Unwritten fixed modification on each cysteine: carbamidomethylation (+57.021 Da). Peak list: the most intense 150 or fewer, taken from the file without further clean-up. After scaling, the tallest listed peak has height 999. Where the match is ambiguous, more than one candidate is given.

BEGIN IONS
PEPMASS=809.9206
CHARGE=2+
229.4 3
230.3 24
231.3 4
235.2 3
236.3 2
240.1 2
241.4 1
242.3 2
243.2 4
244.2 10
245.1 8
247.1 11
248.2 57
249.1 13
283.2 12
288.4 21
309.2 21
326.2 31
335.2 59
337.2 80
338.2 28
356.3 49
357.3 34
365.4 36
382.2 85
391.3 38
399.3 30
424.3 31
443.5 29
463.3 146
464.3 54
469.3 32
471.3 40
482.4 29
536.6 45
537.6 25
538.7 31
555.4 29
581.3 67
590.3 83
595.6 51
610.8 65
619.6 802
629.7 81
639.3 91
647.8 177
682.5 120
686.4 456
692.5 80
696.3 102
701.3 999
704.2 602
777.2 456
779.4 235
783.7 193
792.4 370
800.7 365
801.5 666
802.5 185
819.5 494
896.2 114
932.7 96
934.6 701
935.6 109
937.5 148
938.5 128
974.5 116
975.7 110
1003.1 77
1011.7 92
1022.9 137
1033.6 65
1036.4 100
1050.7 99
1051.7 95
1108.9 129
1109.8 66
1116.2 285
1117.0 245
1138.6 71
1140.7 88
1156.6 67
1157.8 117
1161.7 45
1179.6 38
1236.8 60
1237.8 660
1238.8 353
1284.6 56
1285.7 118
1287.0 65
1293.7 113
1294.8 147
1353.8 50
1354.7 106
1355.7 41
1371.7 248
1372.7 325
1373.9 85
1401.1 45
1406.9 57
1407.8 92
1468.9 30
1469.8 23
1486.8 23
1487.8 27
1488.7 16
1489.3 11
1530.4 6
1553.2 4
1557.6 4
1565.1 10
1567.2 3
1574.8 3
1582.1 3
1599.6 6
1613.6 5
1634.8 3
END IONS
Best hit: AFYPEEISSMVLTK[Label:2H(4)]
Match confidence: 95%
Modifications: a SILAC label on K14 | Elemental formula: C74H111[2H]4N15O23S | Precursor mass error: +0.3 ppm | Matched intensity: 28% | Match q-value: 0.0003 | Measured neutral mass: 1617.827 Da
Fragment matches:
701.3 → y12 2+
619.6 → y11 2+
1237.8 → y11
800.7 → parent-H2O 2+
1238.8 → y11 M+1
937.5 → b8
682.5 → y6
1011.7 → y9
1140.7 → y10
382.2 → b3
590.3 → b5-H2O
1236.8 → b11-H2O
595.6 → y5
365.4 → y3
1468.9 → b13
1469.8 → b13 M+1

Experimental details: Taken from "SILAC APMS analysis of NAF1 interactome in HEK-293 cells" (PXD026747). Source species: Homo sapiens. The sample: strain: Flp-In T-REx 293; material: cells; time: 3 h induction. The peptides come from proteins digested with trypsin. Instrument: LTQ Orbitrap Elite. The fragment scans are low resolution (about ±0.5 m/z).